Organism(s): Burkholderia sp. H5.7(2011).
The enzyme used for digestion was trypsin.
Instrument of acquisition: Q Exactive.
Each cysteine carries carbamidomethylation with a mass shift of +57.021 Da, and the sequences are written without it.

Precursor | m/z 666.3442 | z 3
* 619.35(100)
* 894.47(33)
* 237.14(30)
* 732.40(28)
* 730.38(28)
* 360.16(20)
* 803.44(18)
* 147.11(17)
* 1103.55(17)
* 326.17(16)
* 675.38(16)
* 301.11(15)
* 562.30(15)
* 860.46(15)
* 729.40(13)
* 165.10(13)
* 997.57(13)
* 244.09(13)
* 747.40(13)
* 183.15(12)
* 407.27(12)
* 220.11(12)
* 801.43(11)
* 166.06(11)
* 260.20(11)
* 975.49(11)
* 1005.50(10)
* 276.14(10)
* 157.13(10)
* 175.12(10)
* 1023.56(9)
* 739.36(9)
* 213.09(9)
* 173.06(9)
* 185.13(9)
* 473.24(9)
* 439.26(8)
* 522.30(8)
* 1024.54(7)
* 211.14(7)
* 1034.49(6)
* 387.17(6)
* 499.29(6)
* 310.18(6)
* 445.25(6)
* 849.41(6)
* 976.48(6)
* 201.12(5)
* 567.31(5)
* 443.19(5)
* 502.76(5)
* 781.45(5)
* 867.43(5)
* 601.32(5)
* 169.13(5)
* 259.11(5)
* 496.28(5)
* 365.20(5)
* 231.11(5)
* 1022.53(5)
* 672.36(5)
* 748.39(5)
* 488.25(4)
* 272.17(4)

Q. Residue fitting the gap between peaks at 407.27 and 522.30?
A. Gap: 115.03 | Match: aspartate (D) | Residue mass: 115.03

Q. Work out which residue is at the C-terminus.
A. Residue: lysine (K).

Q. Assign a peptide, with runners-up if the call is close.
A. VHPIDIGAGDQFQPDFLK - very strong, 99%

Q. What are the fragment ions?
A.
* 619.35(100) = y(5)
* 894.47(33) = y(7)
* 237.14(30) = b(2)
* 732.40(28) = b(7)
* 730.38(28) = y(6)-NH3
* 360.16(20) = int PDF
* 803.44(18) = b(8)
* 147.11(17) = y(1)
* 1103.55(17) = b(11)
* 326.17(16) = int PID
* 675.38(16) = b(6)
* 301.11(15) = int GDQ
* 562.30(15) = b(5)
* 860.46(15) = b(9)
* 729.40(13) = y(6)-H2O
* 165.10(13) = n/a
* 997.57(13) = n/a
* 244.09(13) = int DQ
* 747.40(13) = y(6)
* 183.15(12) = int PI-CO
* 407.27(12) = y(3)
* 220.11(12) = n/a
* 801.43(11) = n/a
* 166.06(11) = n/a
* 260.20(11) = y(2)
* 975.49(11) = b(10)
* 1005.50(10) = y(8)-NH3
* 276.14(10) = int QF
* 157.13(10) = n/a
* 175.12(10) = n/a
* 1023.56(9) = n/a
* 739.36(9) = n/a
* 213.09(9) = int PD
* 173.06(9) = int GD
* 185.13(9) = n/a
* 473.24(9) = int PDFL
* 439.26(8) = int PIDI
* 522.30(8) = y(4)
* 1024.54(7) = n/a
* 211.14(7) = int PI
* 1034.49(6) = n/a
* 387.17(6) = n/a
* 499.29(6) = n/a
* 310.18(6) = y(5)++
* 445.25(6) = n/a
* 849.41(6) = n/a
* 976.48(6) = n/a
* 201.12(5) = n/a
* 567.31(5) = int PIDIGA
* 443.19(5) = n/a
* 502.76(5) = y(8)-H2O++
* 781.45(5) = n/a
* 867.43(5) = n/a
* 601.32(5) = n/a
* 169.13(5) = n/a
* 259.11(5) = n/a
* 496.28(5) = int PIDIG
* 365.20(5) = y(6)-H2O++
* 231.11(5) = n/a
* 1022.53(5) = y(8)
* 672.36(5) = n/a
* 748.39(5) = n/a
* 488.25(4) = b(10)++
* 272.17(4) = n/a

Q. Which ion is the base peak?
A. Peak at m/z 619.35, assigned y(5): the last 5 residues (PDFLK), charge 1+.

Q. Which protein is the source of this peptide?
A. Glutathione S-transferase (WL29_03060, A0A119JD51, Burkholderia ubonensis), residues 28 to 45; number of other genes with the same peptide: 8.

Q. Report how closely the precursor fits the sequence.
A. By calculation the m/z is 666.3424, which means an error of +2.7 ppm.

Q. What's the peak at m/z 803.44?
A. The annotation at m/z 803.44 is b(8), which stands for the first 8 residues (VHPIDIGA), charge 1+.